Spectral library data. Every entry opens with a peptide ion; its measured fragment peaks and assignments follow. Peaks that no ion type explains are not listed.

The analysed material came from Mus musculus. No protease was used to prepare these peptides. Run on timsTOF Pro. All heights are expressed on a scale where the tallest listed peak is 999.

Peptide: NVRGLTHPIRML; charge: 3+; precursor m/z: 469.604
mz[383.718]=48 <y6++>
mz[410.209]=84 <b4-NH3>
mz[419.236]=138 <y3>
mz[512.325]=214 <a5>
mz[532.324]=278 <y4>
mz[540.315]=125 <b5>
mz[597.352]=395 <y10++>
mz[613.373]=451 <a6>
mz[623.357]=215 <b6-H2O>
mz[629.376]=999 <y5>
mz[641.368]=636 <b6>
mz[750.429]=219 <a7>
mz[778.430]=216 <b7>
mz[1037.586]=71 <y9>
Confidence: confident

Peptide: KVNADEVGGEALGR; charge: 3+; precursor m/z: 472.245
mz[345.221]=68 <y3>
mz[416.257]=320 <y4>
mz[528.274]=248 <b5>
mz[545.302]=130 <y5>
mz[602.324]=229 <y6>
mz[639.304]=130 <b6-H2O>
mz[640.295]=64 <b6-NH3>
mz[642.328]=128 <y7-NH3>
mz[657.316]=460 <b6>
mz[659.341]=999 <y7>
mz[756.376]=58 <b7>
mz[758.415]=125 <y8>
mz[870.412]=45 <b9>
Confidence: confident

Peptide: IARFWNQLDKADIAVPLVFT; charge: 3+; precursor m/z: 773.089
mz[558.325]=46 <y5-H2O>
mz[576.334]=213 <y5>
mz[674.375]=34 <b5>
mz[729.864]=43 <b12++>
mz[786.418]=65 <b13++>
mz[916.472]=52 <b7>
mz[1017.058]=33 <b18-H2O++>
mz[1026.070]=442 <b18++>
mz[1029.564]=104 <b8>
mz[1343.737]=72 <b11>
mz[1642.864]=234 <b14>
mz[1713.936]=153 <a15>
mz[1723.905]=40 <b15-H2O>
mz[1741.928]=999 <b15>
mz[1838.966]=45 <b16>
mz[1924.061]=66 <a17>
mz[1952.063]=927 <b17>
Confidence: confident